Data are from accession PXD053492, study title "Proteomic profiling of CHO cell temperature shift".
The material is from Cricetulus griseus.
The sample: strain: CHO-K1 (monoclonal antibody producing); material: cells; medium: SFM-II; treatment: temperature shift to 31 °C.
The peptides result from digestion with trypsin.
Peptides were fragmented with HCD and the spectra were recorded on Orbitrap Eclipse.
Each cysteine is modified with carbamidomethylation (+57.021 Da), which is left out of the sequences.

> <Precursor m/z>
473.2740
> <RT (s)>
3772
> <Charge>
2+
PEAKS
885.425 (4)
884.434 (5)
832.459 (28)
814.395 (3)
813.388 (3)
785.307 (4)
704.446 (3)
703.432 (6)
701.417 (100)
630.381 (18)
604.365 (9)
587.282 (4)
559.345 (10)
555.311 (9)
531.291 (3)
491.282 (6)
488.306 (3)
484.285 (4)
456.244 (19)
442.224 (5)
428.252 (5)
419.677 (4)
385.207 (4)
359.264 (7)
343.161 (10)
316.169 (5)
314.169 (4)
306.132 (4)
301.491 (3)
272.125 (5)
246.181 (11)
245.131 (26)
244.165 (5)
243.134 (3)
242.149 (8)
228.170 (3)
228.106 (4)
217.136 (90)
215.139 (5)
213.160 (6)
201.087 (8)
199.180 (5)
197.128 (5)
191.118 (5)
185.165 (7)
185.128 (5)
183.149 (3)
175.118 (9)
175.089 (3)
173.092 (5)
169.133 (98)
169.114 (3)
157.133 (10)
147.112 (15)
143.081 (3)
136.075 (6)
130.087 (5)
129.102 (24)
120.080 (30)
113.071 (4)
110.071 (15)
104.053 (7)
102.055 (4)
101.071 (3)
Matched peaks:
147.11,y(1) +K
246.18,y(2) +V
359.26,y(3) +L
488.31,y(4) +E
559.35,y(5) +A
630.38,y(6) +A
701.42,y(7) +A
832.46,y(8) +M
245.13,b(2) +LM
316.17,b(3) +A
587.28,b(6) +AAE
129.10,y(1)-18
130.09,y(1)-17
228.17,y(2)-18
217.14,a(2)
143.08,int(AA)
173.09,int(AE-28)
185.17,int(LV-28)
201.09,int(AE)
213.16,int(LV)
215.14,int(EL-28)
243.13,int(EL)
272.13,int(AAE)
314.17,int(AEL)
343.16,int(AAAE)
385.21,int(AAEL)
102.06,imm E
104.05,imm M
Peptide: LMAAAELVK (0.99)
Chemical formula: C42H76N10O12S; Cleavages seen: 8 of 8; Precursor neutral mass: 944.533 Da; Order taken from the database: none
Likely also present: GALVLGSSLK/2 at m/z 472.79, with b(3) 242.15, y(5) 491.28, y(6) 604.37, y(7) 703.43